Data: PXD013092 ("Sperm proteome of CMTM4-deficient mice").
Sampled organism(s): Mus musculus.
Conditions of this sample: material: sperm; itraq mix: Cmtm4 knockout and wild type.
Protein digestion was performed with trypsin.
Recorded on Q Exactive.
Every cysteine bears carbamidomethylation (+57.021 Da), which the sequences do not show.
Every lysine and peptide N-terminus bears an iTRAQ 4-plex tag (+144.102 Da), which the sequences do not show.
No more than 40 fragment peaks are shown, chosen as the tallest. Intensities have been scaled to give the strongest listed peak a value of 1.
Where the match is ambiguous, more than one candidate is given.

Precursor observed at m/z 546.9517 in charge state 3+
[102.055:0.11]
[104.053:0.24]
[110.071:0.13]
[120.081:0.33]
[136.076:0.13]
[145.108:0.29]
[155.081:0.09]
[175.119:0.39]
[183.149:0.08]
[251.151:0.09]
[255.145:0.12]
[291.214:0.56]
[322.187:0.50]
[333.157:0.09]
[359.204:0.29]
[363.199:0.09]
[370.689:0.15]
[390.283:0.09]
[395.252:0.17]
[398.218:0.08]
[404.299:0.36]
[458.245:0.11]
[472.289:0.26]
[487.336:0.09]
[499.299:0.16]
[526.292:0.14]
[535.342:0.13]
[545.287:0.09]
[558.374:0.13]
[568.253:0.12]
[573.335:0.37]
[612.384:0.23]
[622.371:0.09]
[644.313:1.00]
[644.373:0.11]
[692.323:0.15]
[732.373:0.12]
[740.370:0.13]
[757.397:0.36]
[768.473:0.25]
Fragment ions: 102.055: imm. E, 104.053: imm. M, 145.108: tag ion, 291.214: y1, 359.204: y5-H2O(2+), 404.299: y2, 458.245: b3, 535.342: y3, 644.313: b5, 740.370: b6-NH3, 757.397: b6
Match: QNAADIM[Oxidation]EAMLK (toss-up, 50%) / QNAADIMEAM[Oxidation]LK (toss-up, 50%)
The peaks do not settle the modification site.
Observed mass: 1637.833 Da